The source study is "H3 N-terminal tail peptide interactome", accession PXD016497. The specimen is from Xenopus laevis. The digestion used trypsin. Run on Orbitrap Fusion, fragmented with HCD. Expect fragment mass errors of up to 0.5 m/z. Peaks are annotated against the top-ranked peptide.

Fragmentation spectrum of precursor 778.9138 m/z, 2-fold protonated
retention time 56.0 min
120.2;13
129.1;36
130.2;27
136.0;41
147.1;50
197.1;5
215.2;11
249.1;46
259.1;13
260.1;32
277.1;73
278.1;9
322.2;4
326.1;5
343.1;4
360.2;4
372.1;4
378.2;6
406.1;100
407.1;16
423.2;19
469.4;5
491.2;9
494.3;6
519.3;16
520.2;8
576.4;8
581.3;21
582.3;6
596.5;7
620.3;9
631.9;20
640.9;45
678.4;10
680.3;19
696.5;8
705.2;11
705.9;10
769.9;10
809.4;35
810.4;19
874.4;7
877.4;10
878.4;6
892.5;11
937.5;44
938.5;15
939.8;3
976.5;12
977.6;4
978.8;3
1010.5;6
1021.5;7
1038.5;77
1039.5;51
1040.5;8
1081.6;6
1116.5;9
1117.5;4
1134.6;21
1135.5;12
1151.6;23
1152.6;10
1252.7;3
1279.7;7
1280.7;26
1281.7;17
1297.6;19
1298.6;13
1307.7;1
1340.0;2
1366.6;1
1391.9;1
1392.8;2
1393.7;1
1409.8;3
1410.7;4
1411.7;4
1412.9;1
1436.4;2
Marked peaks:
| m/z | ion |
|---|---|
| 129.1 | y1-H2O |
| 136.0 | imm Y |
| 147.1 | y1 |
| 249.1 | a2 |
| 259.1 | b2-H2O |
| 260.1 | y2 |
| 277.1 | b2 |
| 378.2 | a3 |
| 406.1 | b3 |
| 407.1 | b3 13C |
| 423.2 | y3 |
| 469.4 | y8++ |
| 491.2 | a4 |
| 494.3 | y4 |
| 519.3 | b4 |
| 520.2 | b4 13C |
| 576.4 | y10++ |
| 581.3 | y5 |
| 582.3 | y5 13C |
| 620.3 | b5 |
| 631.9 | y11-H2O++ |
| 640.9 | y11++ |
| 680.3 | y6 |
| 696.5 | y12-H2O++ |
| 769.9 | precursor-H2O++ |
| 809.4 | y7 |
| 810.4 | y7 13C |
| 877.4 | b7 |
| 878.4 | b7 13C |
| 937.5 | y8 |
| 938.5 | y8 13C |
| 976.5 | b8 |
| 977.6 | b8 13C |
| 1021.5 | y9-NH3 |
| 1038.5 | y9 |
| 1039.5 | y9 13C |
| 1116.5 | b10-H2O |
| 1134.6 | b10 |
| 1135.5 | b10 13C |
| 1151.6 | y10 |
| 1152.6 | y10 13C |
| 1279.7 | b11-H2O |
| 1280.7 | y11 |
| 1281.7 | y11 13C |
| 1297.6 | b11 |
| 1298.6 | b11 13C |
| 1409.8 | y12 |
| 1410.7 | b12 |
Peptide matches: {"FEEITKEVSAYIK": "confident"}
PTMs: none | Bonds covered: 12 of 12 | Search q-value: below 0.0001 | Stretches of unproven order: none